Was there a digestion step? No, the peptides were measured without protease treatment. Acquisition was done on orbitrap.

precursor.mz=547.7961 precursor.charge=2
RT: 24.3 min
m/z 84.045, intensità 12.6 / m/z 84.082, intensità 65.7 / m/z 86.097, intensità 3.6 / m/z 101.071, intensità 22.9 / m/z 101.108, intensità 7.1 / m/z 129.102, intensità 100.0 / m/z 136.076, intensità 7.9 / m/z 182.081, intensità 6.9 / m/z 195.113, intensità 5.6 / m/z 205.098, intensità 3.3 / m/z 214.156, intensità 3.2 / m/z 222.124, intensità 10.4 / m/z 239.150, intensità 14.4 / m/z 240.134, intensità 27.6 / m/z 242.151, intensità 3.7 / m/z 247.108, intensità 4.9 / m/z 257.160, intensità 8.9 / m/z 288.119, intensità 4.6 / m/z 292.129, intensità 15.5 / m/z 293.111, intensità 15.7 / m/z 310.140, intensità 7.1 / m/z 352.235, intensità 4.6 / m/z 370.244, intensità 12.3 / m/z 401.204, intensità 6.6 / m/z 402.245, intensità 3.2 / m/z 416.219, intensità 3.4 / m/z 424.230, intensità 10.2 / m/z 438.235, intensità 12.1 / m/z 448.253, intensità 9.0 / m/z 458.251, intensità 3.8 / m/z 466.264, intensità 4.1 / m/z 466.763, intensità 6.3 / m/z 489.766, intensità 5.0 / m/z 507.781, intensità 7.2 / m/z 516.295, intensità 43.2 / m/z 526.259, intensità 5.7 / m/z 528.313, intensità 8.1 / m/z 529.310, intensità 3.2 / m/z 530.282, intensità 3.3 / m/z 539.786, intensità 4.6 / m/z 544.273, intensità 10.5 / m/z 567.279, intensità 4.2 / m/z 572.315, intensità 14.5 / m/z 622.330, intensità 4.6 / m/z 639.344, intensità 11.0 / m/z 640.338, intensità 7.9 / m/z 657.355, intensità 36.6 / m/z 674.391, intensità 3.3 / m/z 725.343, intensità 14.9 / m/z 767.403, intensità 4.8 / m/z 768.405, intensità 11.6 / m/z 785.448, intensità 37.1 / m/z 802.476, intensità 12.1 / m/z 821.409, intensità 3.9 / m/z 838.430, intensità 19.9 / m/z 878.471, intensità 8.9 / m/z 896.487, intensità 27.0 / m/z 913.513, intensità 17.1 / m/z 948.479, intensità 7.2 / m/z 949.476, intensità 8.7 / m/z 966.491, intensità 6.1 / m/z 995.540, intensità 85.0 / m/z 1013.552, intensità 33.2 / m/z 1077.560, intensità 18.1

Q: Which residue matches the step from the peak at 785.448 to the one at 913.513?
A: Delta = 128.065; match: glutamine (Q) (residue mass 128.059).

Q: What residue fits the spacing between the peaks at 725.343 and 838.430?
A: A gap of 113.087 fits leucine or isoleucine (L/I), residue mass 113.084.

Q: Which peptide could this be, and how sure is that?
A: KQISAEKQY (98%)

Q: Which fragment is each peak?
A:
ion	m/z
E-H2O immonium	84.05
K-NH3 immonium	84.08
L/I immonium	86.10
Q immonium	101.07
a(1)	101.11
Y immonium	136.08
y(1)	182.08
b(2)-H2O	239.15
b(2)-NH3	240.13
b(2)	257.16
int. SAE	288.12
y(2)-H2O	292.13
y(2)-NH3	293.11
y(2)	310.14
b(3)-H2O	352.24
b(3)	370.24
int. ISAE	401.20
y(3)	438.24
b(8)-H2O(2+)	448.25
b(5)	528.31
y(4)	567.28
b(6)-H2O	639.34
b(6)-NH3	640.34
b(6)	657.36
y(6)	725.34
b(7)	785.45
y(7)-NH3	821.41
y(7)	838.43
b(8)-NH3	896.49
b(8)	913.51
y(8)-H2O	948.48
y(8)-NH3	949.48
y(8)	966.49

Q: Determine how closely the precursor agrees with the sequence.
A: By calculation the m/z is 547.7957, which means an error of +0.8 ppm.

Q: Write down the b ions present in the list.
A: b2, b3, b5, b6, b7 and b8.

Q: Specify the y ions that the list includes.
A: y1, y2, y3, y4, y6, y7 and y8.